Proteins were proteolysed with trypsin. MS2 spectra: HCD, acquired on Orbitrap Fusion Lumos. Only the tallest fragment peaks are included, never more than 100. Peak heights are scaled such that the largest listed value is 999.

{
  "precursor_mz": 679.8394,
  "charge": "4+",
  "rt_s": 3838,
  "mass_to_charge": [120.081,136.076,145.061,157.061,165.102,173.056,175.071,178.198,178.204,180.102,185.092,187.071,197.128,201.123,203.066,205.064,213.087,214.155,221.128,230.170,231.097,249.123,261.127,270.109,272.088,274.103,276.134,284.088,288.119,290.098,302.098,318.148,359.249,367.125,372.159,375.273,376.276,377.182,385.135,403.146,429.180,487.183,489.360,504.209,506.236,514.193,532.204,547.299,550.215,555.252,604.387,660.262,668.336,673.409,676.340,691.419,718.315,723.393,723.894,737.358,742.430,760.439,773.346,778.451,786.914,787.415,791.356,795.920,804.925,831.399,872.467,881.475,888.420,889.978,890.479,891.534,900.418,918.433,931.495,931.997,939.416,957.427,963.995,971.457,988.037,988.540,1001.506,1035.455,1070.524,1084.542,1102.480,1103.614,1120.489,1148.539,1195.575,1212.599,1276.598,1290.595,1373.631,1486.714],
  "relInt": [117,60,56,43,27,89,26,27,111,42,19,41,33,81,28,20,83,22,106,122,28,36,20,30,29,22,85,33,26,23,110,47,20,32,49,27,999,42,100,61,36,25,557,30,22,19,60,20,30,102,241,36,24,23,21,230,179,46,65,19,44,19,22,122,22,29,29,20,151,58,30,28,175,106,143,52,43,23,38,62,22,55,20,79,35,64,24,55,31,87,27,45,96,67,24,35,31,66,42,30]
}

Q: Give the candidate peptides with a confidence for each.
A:
* DGETFQLM(+15.99)GLYGREPDLSSDIK(+229.16)	confident, 99%

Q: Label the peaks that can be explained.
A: [(120.081, "imm. F"), (136.076, "imm. Y"), (145.061, "a2"), (157.061, "internal-SS-H2O"), (173.056, "b2"), (175.071, "internal-SS"), (185.092, "internal-PD-CO"), (187.071, "internal-GE"), (201.123, "internal-LS"), (203.066, "internal-SD"), (205.064, "internal-M(+15.99)G"), (213.087, "internal-PD"), (221.128, "internal-TF-CO"), (230.170, "tag ion"), (231.097, "internal-ET"), (249.123, "internal-TF"), (261.127, "internal-LM(+15.99)"), (270.109, "internal-GET-H2O"), (272.088, "internal-SSD-H2O"), (274.103, "a3"), (276.134, "internal-FQ"), (284.088, "b3-H2O"), (288.119, "internal-GET"), (290.098, "internal-SSD"), (302.098, "b3"), (318.148, "internal-LM(+15.99)G"), (359.249, "y1-NH3"), (376.276, "y1"), (377.182, "internal-TFQ"), (385.135, "b4-H2O"), (403.146, "b4"), (489.360, "y2"), (506.236, "internal-YGRE"), (532.204, "b5-H2O"), (550.215, "b5"), (604.387, "y3"), (660.262, "b6-H2O"), (673.409, "y4-H2O"), (691.419, "y4"), (723.393, "y11^2+"), (723.894, "y11^2+ M+1"), (760.439, "y5-H2O"), (773.346, "b7-H2O"), (778.451, "y5"), (791.356, "b7"), (795.920, "y12-H2O^2+"), (804.925, "y12^2+"), (889.978, "y14^2+"), (890.479, "y14^2+ M+1"), (891.534, "y6"), (1103.614, "y8")]

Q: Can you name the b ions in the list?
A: b2, b3, b4, b5 and b7.

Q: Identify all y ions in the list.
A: y1, y2, y3, y4, y5, y6, y8, y11, y12 and y14.